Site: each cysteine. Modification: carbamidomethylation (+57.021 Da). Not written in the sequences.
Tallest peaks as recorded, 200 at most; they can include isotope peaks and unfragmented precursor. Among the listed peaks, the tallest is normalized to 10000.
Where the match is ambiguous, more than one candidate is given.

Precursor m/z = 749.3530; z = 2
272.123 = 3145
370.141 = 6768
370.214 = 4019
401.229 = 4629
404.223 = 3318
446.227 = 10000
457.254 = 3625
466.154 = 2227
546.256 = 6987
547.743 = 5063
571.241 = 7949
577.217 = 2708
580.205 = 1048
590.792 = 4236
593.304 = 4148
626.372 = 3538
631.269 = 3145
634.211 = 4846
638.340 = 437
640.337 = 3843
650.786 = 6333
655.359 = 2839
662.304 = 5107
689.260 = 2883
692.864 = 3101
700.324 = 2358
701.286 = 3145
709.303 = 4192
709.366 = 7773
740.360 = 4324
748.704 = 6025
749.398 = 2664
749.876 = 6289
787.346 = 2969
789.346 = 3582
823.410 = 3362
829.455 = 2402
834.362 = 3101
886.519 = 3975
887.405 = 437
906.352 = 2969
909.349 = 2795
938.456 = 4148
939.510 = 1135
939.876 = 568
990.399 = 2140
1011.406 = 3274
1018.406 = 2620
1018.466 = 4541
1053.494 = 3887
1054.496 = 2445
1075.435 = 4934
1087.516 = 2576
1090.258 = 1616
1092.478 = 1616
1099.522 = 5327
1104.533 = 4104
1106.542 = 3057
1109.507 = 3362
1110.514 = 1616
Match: AFKQYANDNGVDGV
Confidence: 0.85
Other contenders: something else, 0.15
Chemical formula: C65H96N18O23
Theoretical neutral mass: 1496.6896 Da
Precursor mass error: +1.3 ppm
Matched intensity: 27%
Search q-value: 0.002
Source protein: Immunoglobulin G-binding protein G (spg, P06654)
Location: 325-338
Taxon: Streptococcus sp.
Precursor neutral mass: 1496.691 Da
Peptide ends: one end was not made by the enzyme
Residues whose order the peaks leave open: A1-Y5, V11-D12, G13-V14
Fragment ions: y5 (446.227), y8 +NDN (789.346), b5 (638.340), b6 +A (709.366), b7 +N (823.410), b8 +D (938.456), b10 +NG (1109.507), b12(2+) +VD (662.304), y3-18 (272.123), b4-18 (457.254), b10-17 (1092.478), b10-18(2+) (546.256), precursor-18(2+) (740.360), b10 M+1 (1110.514)

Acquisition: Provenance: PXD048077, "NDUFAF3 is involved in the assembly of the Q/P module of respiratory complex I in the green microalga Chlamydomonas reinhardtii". Source organism: Chlamydomonas reinhardtii. Sample details: material: purified mitochondria; extract: immunoprecipitation eluate. Digestion enzyme: trypsin. Spectrometer: Q Exactive.